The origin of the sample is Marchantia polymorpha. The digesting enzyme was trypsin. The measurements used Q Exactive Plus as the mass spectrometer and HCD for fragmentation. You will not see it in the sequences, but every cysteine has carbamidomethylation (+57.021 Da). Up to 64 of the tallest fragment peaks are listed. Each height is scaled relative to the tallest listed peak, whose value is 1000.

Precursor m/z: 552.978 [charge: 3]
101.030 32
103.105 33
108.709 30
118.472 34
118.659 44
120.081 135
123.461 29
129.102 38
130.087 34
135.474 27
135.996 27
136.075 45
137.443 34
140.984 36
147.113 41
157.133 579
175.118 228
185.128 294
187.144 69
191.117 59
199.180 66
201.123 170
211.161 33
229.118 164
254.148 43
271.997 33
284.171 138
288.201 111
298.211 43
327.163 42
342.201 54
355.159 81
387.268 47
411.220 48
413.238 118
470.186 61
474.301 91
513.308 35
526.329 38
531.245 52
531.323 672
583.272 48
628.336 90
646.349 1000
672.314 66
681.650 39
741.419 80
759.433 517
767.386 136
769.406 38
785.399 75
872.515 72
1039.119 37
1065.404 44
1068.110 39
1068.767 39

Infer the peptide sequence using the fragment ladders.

In neutral form, the 3+ precursor at m/z 552.978 has a mass of 1655.912 Da.

We read the y series from the C-terminus, starting from water plus a proton (19.018):
y1 175.118: +156.100 = R
y2 288.201: +113.083 = L/I
y3 387.268: +99.067 = V
y4 474.301: +87.033 = S
y5 531.323: +57.022 = G
y6 646.349: +115.026 = D
y7 759.433: +113.084 = L/I
y8 872.515: +113.082 = L/I
From the last y ion up to MH+: 784.40 = an open gap

b ladder (N-terminus first), start = proton (1.007):
b2 185.128: +184.121 = possibly A + L/I (order not shown)
b3 298.211: +113.083 = L/I
b4 413.238: +115.027 = D
b? 785.399: +372.161 = a mass that would fit W + W

What the steps support is {184.121}LD{372.161}LLDGSVLR; they leave the rest open. L = Leu or Ile.

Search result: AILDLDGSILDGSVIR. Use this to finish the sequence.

- AI: calculated 184.121, observed 184.121
- LDGS: calculated 372.164, observed 372.161
The peptide's calculated mass is 1655.909 Da.

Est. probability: 0.99
Peak identities: 157.133 a2+, 175.118 y1+, 185.128 b2+, 201.123 internal SI, 229.118 internal LD, 288.201 y2+, 298.211 b3+, 342.201 internal ILD, 387.268 y3+, 413.238 b4+, 474.301 y4+, 513.308 y5-H2O+, 531.323 y5+, 628.336 y6-H2O+, 646.349 y6+, 741.419 y7-H2O+, 759.433 y7+, 767.386 b8-H2O+, 785.399 b8+, 872.515 y8+